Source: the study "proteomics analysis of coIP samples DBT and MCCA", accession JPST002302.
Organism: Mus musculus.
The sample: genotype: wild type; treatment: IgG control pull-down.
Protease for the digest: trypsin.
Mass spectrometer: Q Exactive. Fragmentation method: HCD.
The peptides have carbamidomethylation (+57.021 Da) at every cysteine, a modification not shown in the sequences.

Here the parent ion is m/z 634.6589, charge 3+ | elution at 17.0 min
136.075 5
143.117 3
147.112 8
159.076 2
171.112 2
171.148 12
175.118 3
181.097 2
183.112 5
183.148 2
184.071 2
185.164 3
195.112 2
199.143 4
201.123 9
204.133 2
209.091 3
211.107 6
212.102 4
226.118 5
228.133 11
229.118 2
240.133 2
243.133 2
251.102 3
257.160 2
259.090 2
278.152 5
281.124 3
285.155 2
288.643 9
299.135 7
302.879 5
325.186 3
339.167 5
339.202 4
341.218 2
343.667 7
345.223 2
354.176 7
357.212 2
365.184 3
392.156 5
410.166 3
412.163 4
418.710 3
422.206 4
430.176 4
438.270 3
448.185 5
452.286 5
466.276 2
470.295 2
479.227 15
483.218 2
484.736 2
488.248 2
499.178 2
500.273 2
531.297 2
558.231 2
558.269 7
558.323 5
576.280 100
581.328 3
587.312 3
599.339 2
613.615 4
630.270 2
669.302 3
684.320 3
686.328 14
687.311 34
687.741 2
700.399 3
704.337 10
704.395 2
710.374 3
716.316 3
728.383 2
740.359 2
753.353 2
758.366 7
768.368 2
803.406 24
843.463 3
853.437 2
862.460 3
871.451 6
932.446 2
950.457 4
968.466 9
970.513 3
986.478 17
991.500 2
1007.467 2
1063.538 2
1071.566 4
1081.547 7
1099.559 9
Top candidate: EVKLEESGGGLVQPGGSMK - 0.65; alternatively EVKIEESGGGLVQPGGSMK - 0.30
Explained peaks under the best match: internal-GL-28 (143.117); y1 (147.112); internal-GL (171.112); a2 (201.123); b2-18 (211.107); internal-PGG (212.102); internal-QP (226.118); internal-VQ (228.133); b2 (229.118); internal-LE (243.133); internal-EE (259.090); y2 (278.152); internal-GGGL (285.155); y6^2 (288.643); internal-PGGS (299.135); internal-VQP (325.186); b3-18 (339.202); internal-LVQ (341.218); y7-18^2 (343.667); b3 (357.212); y3 (365.184); y4 (422.206); internal-PGGSM (430.176); internal-LVQP (438.270); b4-18 (452.286); b4 (470.295); y5 (479.227); b10-18^2 (484.736); internal-KLEE (500.273); y6-18 (558.269); y6 (576.280); b5-18 (581.328); b5 (599.339); y7-18 (686.328); y7-17 (687.311); y7 (704.337); b6-18 (710.374); b6 (728.383); y8 (803.406); b10-18 (968.466); b10 (986.478); a11 (1071.566); b11-18 (1081.547); b11 (1099.559)